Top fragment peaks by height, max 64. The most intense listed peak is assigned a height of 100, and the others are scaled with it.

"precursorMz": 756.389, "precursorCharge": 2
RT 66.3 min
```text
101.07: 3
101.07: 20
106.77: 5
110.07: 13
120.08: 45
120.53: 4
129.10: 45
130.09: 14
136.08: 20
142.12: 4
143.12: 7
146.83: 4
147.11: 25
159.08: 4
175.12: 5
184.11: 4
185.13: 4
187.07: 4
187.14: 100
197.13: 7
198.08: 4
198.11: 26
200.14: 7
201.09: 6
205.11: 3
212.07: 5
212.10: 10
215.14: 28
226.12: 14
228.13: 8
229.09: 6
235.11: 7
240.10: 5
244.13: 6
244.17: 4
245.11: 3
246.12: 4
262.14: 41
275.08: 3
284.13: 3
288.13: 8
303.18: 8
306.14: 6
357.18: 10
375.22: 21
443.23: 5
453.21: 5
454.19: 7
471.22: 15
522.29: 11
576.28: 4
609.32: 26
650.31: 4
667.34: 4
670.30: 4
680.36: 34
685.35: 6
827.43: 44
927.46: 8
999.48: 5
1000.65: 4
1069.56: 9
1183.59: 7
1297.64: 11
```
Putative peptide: TLNNK[Glutaryl]FASFIDK, 0.90
Mods: glutarylation on K5; Molecular formula: C69H106N16O22; Calculated monoisotopic mass: 1510.7668 Da; Share of listed intensity explained: 71%
Assignments: {"F immonium": 120.08, "y1-18": 129.10, "y1-17": 130.09, "y1": 147.11, "internal AS": 159.08, "a2": 187.14, "b2-18": 197.13, "internal LN-28": 200.14, "b2": 215.14, "internal LN": 228.13, "internal NN": 229.09, "internal SF": 235.11, "y2-18": 244.13, "y2-17": 245.11, "y2": 262.14, "internal FAS-18": 288.13, "internal FAS": 306.14, "internal NK[Glutaryl]": 357.18, "y3": 375.22, "b4": 443.23, "internal FASF": 453.21, "internal NNK[Glutaryl]": 471.22, "y4": 522.29, "y5": 609.32, "b5-18": 667.34, "y6": 680.36, "b5": 685.35, "y7": 827.43, "y8": 1069.56, "y9": 1183.59, "y10": 1297.64}

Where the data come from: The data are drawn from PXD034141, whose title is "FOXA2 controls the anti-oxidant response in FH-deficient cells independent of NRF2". Sample species: Mus musculus. Conditions of this sample: strain: Fh1fl/fl cell line; material: cells; genotype: wild type (Fh1 floxed); time: 48 hours culture; extract: RIME immunoprecipitation, on-bead tryptic digest. Digestion: trypsin. Mass spectrometer: Q Exactive HF. Fragmentation method: HCD.